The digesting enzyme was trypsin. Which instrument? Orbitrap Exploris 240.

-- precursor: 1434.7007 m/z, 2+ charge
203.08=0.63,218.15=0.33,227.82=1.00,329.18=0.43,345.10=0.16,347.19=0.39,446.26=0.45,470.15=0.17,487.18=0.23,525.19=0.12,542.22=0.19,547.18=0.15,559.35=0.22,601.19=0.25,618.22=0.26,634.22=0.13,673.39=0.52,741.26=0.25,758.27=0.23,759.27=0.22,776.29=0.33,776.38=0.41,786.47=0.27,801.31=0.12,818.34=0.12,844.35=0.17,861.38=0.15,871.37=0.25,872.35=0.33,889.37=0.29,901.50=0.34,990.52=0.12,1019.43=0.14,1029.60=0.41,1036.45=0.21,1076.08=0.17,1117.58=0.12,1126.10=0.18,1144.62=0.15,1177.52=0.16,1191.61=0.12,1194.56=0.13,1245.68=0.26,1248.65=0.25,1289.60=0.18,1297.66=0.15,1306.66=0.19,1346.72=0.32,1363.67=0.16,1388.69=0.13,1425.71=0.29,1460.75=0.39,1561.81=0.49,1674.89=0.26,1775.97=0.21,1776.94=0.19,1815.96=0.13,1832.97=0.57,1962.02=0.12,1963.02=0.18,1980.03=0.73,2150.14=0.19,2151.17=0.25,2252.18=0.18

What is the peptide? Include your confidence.
AADDNMTGIFGTLTNTTDKDINLVEAK 99%

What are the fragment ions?
* 1980.03 = y18
* 1832.97 = y17
* 673.39 = y6
* 1561.81 = y14
* 446.26 = y4
* 329.18 = y3-H2O
* 1029.60 = y9
* 1460.75 = y13
* 347.19 = y3
* 901.50 = y8
* 776.29 = b8
* 872.35 = b9-NH3
* 218.15 = y2
* 1346.72 = y12
* 1425.71 = parent-H2O++
* 889.37 = b9
* 786.47 = y7
* 1245.68 = y11
* 618.22 = b6
* 1674.89 = y15
* 871.37 = b9-H2O
* 601.19 = b6-NH3
* 1248.65 = y23++
* 758.27 = b8-H2O
* 487.18 = b5
* 559.35 = y5
* 759.27 = b8-NH3
* 1036.45 = b10
* 2150.14 = y20
* 1963.02 = y18-NH3
* 1126.10 = y21++
* 1289.60 = b13-H2O
* 470.15 = b5-NH3
* 1363.67 = y25++
* 345.10 = internal DDN
* 1144.62 = y10
* 861.38 = a9
* 1019.43 = b10-NH3
* 1117.58 = y21-NH3++
* 1191.61 = y22++
* 1962.02 = y18-H2O
* 990.52 = y18++

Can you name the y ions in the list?
y2, y3, y4, y5, y6, y7, y8, y9, y10, y11, y12, y13, y14, y15, y17, y18, y20, y21, y22, y23 and y25.

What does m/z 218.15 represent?
m/z 218.15 is assigned as y2, that is, the last 2 residues (AK), charge 1+.